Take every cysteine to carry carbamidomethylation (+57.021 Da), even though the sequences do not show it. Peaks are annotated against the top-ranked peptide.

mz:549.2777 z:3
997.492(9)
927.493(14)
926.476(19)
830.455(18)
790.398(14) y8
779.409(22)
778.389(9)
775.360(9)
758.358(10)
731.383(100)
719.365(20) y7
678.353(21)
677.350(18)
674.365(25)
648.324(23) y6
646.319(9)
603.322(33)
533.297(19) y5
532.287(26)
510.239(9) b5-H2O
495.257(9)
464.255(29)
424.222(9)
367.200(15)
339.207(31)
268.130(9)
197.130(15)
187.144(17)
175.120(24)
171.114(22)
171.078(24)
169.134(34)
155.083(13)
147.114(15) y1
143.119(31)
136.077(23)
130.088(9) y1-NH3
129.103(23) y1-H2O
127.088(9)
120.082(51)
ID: EAQQALGSAAADATE[Methyl]AK
Confidence: unlikely, 35%
Measured neutral mass: 1644.811 Da

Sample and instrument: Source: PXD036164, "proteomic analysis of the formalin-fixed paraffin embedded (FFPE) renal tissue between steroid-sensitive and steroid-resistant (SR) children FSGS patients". Species of origin: Homo sapiens. Pediatric focal segmental glomerulosclerosis patients were compared by steroid response to find proteins and pathways linked to steroid resistance. Formalin-fixed paraffin-embedded renal biopsies from steroid-sensitive and steroid-resistant patients were profiled by label-free LC-MS/MS proteomics. The sample: material: kidney biopsy, formalin-fixed paraffin-embedded; clinical group: focal segmental glomerulosclerosis (children). Digestion enzyme: trypsin. Acquired on Q Exactive HF with HCD.